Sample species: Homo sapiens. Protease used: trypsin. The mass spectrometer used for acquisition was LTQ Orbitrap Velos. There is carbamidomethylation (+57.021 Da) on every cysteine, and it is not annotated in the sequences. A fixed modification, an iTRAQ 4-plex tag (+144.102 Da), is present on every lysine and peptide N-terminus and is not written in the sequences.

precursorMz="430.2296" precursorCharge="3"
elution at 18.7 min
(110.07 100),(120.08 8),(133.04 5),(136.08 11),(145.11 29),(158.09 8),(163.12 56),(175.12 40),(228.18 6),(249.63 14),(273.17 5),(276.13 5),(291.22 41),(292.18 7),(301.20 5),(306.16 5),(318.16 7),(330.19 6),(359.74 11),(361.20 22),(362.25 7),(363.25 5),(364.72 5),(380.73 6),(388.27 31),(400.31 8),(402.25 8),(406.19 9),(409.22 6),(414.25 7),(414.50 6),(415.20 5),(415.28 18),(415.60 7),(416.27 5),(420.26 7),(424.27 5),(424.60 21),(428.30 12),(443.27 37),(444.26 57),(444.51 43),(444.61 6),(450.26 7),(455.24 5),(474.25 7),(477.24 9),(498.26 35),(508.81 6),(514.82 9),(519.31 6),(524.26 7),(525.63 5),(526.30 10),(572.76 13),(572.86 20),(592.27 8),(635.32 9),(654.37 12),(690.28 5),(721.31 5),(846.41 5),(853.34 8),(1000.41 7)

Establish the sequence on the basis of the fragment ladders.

Charge 3+ and m/z 430.2296 put the neutral mass of the precursor at 1287.667 Da.

With water plus a proton (19.018) as the starting point, the y ladder from the C-terminus reads:
y1 175.12: +156.10 = R
y2 361.20: +186.08 = W
y3 498.26: +137.06 = H
y4 635.32: +137.06 = H
y6 846.41: +211.09 = a gap that fits N + P (order open)
The last y ion falls 442.26 short of MH+, which corresponds to residues left unassigned

Series: b; read from: N-terminus; start: a proton (1.007):
b1 273.17: +272.16 = Q with the terminal +144.10
b2 330.19: +57.02 = G
b3 443.27: +113.08 = L/I
b5 654.37: +211.10 = a gap that fits N + P (order open)

Together the steps give QGL<211.10>HHWR, with each open stretch written as its mass. L is written for L/I.

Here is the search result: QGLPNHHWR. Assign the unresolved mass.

211.10 Da is PN, whose residues add up to 211.096.
The whole peptide comes to 1287.671 Da, against 1287.667 measured.

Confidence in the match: 0.99
Assignments: 175.12 is y1 | 361.20 is y2 | 498.26 is y3 | 249.63 is y3++ | 635.32 is y4 | 318.16 is y4++ | 846.41 is y6 | 273.17 is b1 | 330.19 is b2 | 443.27 is b3 | 654.37 is b5 | 158.09 is y1-NH3 | 415.20 is y6-NH3++ | 415.28 is a3 | 110.07 is imm(H) | 145.11 is tag ion